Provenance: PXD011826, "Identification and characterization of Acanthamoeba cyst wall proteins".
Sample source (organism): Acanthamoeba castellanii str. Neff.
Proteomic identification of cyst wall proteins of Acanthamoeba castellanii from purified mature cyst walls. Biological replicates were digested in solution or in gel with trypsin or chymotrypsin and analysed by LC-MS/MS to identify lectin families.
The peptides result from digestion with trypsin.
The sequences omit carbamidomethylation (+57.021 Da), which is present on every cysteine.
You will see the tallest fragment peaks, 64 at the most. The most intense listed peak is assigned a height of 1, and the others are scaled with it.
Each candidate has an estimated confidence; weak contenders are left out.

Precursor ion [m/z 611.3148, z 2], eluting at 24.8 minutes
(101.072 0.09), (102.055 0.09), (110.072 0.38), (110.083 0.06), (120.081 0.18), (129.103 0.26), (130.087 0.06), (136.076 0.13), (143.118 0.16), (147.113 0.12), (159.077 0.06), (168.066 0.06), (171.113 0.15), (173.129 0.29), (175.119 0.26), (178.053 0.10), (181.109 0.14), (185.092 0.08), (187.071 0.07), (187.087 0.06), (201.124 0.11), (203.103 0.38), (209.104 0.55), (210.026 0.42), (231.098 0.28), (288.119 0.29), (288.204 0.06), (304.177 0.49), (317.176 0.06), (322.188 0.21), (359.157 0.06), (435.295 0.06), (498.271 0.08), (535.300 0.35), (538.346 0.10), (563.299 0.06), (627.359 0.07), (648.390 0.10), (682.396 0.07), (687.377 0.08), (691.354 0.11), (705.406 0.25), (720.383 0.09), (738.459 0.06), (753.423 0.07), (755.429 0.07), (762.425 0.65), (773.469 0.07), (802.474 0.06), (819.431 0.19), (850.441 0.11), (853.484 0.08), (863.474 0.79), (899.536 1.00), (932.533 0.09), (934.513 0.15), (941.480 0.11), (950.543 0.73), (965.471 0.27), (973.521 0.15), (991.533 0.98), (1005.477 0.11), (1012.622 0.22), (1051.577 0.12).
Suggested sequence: TEGATGGIGGVFR, 99%
Modifications: none
Formula: C52H84N16O18
Monoisotopic mass: 1220.6149 Da
Precursor error: +0.1 ppm
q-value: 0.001
Protein: Uncharacterized protein (ACA1_145900, L8GDY5)
Species: Acanthamoeba castellanii
Neutral mass: 1220.615 Da
Fragment assignments: 102.055 (immonium E), 120.081 (immonium F), 175.119 (y1), 203.103 (a2), 231.098 (b2), 288.119 (b3), 304.177 (y2-H2O), 322.188 (y2), 359.157 (b4), 535.300 (y5), 648.390 (y6), 705.406 (y7), 762.425 (y8), 863.474 (y9), 934.513 (y10), 973.521 (y11-H2O), 991.533 (y11)